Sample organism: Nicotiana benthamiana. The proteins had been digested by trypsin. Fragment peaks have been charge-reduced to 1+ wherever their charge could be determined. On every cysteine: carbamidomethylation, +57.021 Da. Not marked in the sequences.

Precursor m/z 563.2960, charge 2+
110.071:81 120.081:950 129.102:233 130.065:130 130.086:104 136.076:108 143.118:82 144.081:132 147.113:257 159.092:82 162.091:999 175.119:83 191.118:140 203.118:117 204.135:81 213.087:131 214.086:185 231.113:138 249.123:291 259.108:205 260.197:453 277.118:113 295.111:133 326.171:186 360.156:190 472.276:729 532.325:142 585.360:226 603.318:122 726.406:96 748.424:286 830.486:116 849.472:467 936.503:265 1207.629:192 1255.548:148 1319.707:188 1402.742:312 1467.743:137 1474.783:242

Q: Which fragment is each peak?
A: 147.113 y1 +K, 260.197 y2 +I, 472.276 y4 +PD, 585.360 y5 +L, 748.424 y6 +Y, 849.472 y7 +T, 936.503 y8 +S, 277.118 b2 +[Acetyl]-FS, 129.102 y1-H2O, 130.086 y1-NH3, 259.108 b2-H2O, 360.156 b3-H2O, 162.091 a1, 249.123 a2, 213.087 int PD, 326.171 int LPD, 120.081 immonium F, 136.076 immonium Y

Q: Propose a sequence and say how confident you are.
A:
1. [Acetyl]-FSTYLPDIK (very likely, 85%)

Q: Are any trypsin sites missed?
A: There are none.

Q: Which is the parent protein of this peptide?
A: DEAD-box ATP-dependent RNA helicase 56-like isoform X1 (LOC104211317, A0A1U7V108, Nicotiana sylvestris), residues 138 to 146 (other genes whose proteins hold it: 6).

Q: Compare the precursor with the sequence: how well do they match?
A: Theoretical m/z = 563.2950, thus error = +1.8 ppm.